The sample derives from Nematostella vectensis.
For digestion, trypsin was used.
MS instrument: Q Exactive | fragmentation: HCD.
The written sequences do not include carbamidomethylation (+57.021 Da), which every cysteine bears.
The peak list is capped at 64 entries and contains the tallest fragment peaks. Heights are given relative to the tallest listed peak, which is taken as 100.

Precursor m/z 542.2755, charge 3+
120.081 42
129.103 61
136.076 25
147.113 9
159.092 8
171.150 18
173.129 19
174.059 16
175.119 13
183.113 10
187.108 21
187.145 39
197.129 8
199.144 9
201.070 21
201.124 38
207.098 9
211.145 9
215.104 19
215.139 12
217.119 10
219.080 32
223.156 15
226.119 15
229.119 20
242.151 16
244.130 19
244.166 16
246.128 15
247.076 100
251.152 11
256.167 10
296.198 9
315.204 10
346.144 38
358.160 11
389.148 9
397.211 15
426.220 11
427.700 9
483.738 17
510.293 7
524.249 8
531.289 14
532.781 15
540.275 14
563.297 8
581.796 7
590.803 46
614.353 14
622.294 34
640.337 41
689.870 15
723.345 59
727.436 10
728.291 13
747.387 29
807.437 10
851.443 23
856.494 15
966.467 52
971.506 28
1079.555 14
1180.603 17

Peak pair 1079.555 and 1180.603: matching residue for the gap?
Gap of 101.048 observed, consistent with residue mass 101.048 for threonine (T).

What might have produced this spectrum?
MDVVTIDKTGENFR, firm, 99%

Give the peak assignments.
175.119 = y1 | 622.294 = y5 | 723.345 = y6 | 851.443 = y7 | 426.220 = y7^2+ | 966.467 = y8 | 483.738 = y8^2+ | 1079.555 = y9 | 540.275 = y9^2+ | 1180.603 = y10 | 590.803 = y10^2+ | 640.337 = y11^2+ | 689.870 = y12^2+ | 747.387 = y13^2+ | 247.076 = b2 | 346.144 = b3 | 581.796 = y10-H2O^2+ | 219.080 = a2 | 171.150 = int. VV-CO | 173.129 = int. VT-CO | 183.113 = int. VT-H2O | 187.108 = int. DV-CO | 187.145 = int. TI-CO | 197.129 = int. TI-H2O | 199.144 = int. VV | 201.124 = int. VT | 215.104 = int. DV | 215.139 = int. TI | 229.119 = int. ID | 244.130 = int. DK | 120.081 = immonium F

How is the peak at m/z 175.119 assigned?
That's y1 at m/z 175.119, in other words the last residue (R), charge 1+.

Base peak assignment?
m/z 247.076: b2, the first 2 residues (MD), charge 1+.

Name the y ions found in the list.
y1, y5, y6, y7, y8, y9, y10, y11, y12 and y13.